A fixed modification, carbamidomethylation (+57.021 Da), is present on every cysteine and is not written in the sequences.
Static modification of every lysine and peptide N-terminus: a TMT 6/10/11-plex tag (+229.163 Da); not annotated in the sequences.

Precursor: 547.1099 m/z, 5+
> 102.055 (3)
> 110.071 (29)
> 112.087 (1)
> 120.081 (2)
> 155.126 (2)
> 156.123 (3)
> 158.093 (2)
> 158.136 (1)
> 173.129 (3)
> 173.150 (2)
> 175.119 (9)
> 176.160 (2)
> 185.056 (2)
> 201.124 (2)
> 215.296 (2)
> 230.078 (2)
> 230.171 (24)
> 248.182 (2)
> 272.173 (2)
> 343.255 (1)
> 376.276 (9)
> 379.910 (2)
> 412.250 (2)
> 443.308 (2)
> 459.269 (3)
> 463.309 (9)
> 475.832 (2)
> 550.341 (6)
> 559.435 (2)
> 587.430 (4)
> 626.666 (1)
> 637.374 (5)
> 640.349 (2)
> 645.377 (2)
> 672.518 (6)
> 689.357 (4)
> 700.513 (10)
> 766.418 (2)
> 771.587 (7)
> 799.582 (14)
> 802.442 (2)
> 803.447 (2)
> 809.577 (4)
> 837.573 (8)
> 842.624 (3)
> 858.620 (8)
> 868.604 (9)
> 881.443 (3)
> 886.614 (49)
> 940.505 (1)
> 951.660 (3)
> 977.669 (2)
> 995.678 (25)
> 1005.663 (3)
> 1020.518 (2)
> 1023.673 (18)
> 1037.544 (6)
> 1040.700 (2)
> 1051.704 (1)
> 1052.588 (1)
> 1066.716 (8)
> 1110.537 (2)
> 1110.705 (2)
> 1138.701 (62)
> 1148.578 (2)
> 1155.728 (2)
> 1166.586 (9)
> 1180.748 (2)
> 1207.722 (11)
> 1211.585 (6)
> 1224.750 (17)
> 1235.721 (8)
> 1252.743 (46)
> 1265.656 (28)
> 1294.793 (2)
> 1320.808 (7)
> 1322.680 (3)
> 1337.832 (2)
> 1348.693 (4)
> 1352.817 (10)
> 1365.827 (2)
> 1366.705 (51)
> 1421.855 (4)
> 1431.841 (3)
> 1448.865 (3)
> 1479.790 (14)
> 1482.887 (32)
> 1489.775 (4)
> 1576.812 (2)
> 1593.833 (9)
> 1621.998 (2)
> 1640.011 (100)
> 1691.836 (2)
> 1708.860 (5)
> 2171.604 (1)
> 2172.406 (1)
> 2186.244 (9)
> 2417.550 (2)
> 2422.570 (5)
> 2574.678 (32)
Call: LKVSHDNLTVERDESSSK
Chance of being right: 99%
Molecular formula: C108[13C]12H202N29[15N]3O39; Theoretical neutral mass: 2730.5121 Da; Precursor mass error: +0.4 ppm; Intensity explained: 61%; Backbone bonds with an ion: 17 of 17; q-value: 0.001; Protein match: E3 ubiquitin-protein ligase Midline-1 (MID1, O15344); Taxon: Homo sapiens; Neutral mass: 2730.513 Da
Annotated peaks:
376.28: y(1)
463.31: y(2)
550.34: y(3)
637.37: y(4)
766.42: y(5)
881.44: y(6)
1037.54: y(7)
1166.59: y(8)
1265.66: y(9)
1366.71: y(10)
1479.79: y(11)
1593.83: y(12)
1708.86: y(13)
343.26: b(1)
700.51: b(2)
799.58: b(3)
886.61: b(4)
1023.67: b(5)
1138.70: b(6)
1252.74: b(7)
1365.83: b(8)
1020.52: y(7)-NH3
1148.58: y(8)-H2O
1348.69: y(10)-H2O
1576.81: y(12)-NH3
1691.84: y(13)-NH3
868.60: b(4)-H2O
1005.66: b(5)-H2O
1235.72: b(7)-NH3
1448.87: b(9)-H2O
672.52: a(2)
771.59: a(3)
858.62: a(4)
995.68: a(5)
1110.71: a(6)
1224.75: a(7)
1337.83: a(8)
173.13: internal TV-CO
201.12: internal TV
230.08: internal DN
102.06: imm(E)
110.07: imm(H)
112.09: imm(R-NH3)
230.17: cleaved tag

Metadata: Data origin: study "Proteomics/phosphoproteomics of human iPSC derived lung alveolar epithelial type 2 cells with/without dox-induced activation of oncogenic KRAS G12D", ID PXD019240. This sample is of Homo sapiens origin. Sample details: strain: iPSC line with NKX2-1 GFP and SFTPC tdTomato reporters; material: iPSC-derived alveolar epithelial type 2 cells; genotype: doxycycline-inducible KRAS G12D in AAVS1; extract: whole proteome; tmt mix: doxycycline vs vehicle. Proteolysis: trypsin. The instrument used was Q Exactive HF-X. Multiply charged fragments may be listed at their singly charged m/z, since the data were charge-deconvoluted.